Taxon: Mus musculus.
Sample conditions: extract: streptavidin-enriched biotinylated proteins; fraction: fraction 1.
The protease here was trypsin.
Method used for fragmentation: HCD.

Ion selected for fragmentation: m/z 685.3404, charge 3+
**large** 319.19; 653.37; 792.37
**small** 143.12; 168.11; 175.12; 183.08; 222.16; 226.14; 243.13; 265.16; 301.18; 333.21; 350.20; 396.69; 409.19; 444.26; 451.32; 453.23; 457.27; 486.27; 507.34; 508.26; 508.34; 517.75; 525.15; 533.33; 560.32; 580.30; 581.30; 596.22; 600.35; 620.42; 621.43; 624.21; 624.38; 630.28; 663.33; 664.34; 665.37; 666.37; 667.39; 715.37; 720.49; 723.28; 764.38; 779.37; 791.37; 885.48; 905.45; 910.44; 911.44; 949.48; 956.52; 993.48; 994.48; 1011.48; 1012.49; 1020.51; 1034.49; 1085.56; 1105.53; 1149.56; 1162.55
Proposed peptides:
- [TMTpro]-ENDEIEAGIDGVVSM[Oxidation]R [0.99]
Mods: a TMTpro tag on the N-terminus and oxidation on M15; Calculated monoisotopic mass: 2052.9958 Da; Mass error: +1.7 ppm; Protein: Oxaloacetate tautomerase FAHD1, mitochondrial (Fahd1, Q8R0F8); Protein positions: 198-213; Order not shown by the fragments: E1-D3, G11-V12, S14-M15
Peaks accounted for: 792.37 -> b_4, 905.45 -> b_5, 779.37 -> y_7, 663.33 -> b_3, 715.37 -> y_7-CH4SO, 1162.55 -> b_8, 949.48 -> y_9, 885.48 -> y_9-CH4SO, 664.34 -> y_6, 600.35 -> y_6-CH4SO, 1034.49 -> b_6, 508.26 -> y_4, 956.52 -> y_10-CH4SO, 1020.51 -> y_10, 409.19 -> y_3, 1105.53 -> b_7, 1085.56 -> y_11-CH4SO, 444.26 -> y_4-CH4SO, 175.12 -> y_1, 764.38 -> a_4, 1149.56 -> y_11